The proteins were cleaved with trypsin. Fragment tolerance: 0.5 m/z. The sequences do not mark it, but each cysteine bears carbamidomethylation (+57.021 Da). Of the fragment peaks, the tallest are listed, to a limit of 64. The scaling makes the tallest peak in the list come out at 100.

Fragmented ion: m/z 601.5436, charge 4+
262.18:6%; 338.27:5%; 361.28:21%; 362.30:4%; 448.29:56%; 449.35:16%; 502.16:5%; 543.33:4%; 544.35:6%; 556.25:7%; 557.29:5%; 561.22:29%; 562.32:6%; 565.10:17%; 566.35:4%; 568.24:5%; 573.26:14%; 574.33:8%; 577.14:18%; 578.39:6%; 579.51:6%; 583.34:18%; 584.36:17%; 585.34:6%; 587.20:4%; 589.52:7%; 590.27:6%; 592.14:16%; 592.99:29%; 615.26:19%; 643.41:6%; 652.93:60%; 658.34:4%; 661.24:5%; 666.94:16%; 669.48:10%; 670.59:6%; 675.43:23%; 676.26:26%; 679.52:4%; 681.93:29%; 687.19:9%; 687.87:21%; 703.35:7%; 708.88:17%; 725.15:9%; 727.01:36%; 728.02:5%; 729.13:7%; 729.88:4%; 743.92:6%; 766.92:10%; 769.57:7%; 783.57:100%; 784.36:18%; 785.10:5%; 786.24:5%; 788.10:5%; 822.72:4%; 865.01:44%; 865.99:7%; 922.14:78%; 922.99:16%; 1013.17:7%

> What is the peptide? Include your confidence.
DYTDHHQDILVDLYNLSVSR
Confidence: 99%

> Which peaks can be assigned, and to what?
mz,ion
262.18,y2
361.28,y3
362.30,y3 iso1
448.29,y4
543.33,y5-H2O
544.35,y5-NH3
561.22,y5
562.32,y5 iso1
577.14,b14+++
583.34,y10++
615.26,b15+++ or b5-NH3
652.93,b16+++
658.34,y6-NH3
669.48,b11++
675.43,y6
681.93,b17+++
727.01,b12++
783.57,b13++
865.01,b14++
922.14,b15++

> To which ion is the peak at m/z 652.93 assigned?
Peak at m/z 652.93, assigned b16+++: the first 16 residues (DYTDHHQDILVDLYNL), charge 3+.

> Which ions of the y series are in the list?
y2, y3, y4, y5, y6 and y10.

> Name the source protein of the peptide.
Proteasome activator complex subunit 4 (CGI_10028647, K1R5B4), residues 946 to 965 (shared; other genes: 1).

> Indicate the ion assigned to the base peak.
The signal at m/z 783.57 is annotated b13++: the first 13 residues (DYTDHHQDILVDL), charge 2+.